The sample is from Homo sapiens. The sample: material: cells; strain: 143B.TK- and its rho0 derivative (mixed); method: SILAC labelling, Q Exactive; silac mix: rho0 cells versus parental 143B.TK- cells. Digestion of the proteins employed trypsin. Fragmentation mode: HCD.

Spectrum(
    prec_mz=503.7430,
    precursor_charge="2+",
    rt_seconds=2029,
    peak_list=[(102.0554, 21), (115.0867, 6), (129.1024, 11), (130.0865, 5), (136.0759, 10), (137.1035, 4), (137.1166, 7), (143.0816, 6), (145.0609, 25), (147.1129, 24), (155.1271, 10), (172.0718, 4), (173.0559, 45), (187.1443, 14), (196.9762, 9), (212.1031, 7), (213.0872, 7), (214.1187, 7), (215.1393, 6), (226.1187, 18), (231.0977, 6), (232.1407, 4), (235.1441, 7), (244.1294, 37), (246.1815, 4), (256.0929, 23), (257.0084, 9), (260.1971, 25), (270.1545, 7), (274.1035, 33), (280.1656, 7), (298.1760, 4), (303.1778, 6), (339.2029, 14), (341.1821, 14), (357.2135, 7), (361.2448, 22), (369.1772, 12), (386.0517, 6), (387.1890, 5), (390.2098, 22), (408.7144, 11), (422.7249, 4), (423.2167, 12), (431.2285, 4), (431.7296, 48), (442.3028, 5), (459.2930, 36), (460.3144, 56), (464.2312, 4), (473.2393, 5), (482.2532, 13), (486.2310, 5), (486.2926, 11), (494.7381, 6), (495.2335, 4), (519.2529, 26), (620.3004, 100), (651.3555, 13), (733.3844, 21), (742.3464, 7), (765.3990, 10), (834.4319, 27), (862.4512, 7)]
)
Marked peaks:
232.14 y2 +GR
303.18 y3 +A
390.21 y4 +S
519.25 y5 +E
620.30 y6 +T
733.38 y7 +I
834.43 y8 +T
173.06 b1 +(carb)-E
274.10 b2 +T
387.19 b3 +I
408.71 y8-H2O++
256.09 b2-H2O
369.18 b3-H2O
145.06 a1
494.74 precursor-H2O++
495.23 precursor-NH3++
102.06 Imm-E
Possible identities:
1) (carb)-ETITESAGR 99%
Molecular formula: C39H67N13O18 | Explained intensity: 41% | Backbone bonds with an ion: 7 of 8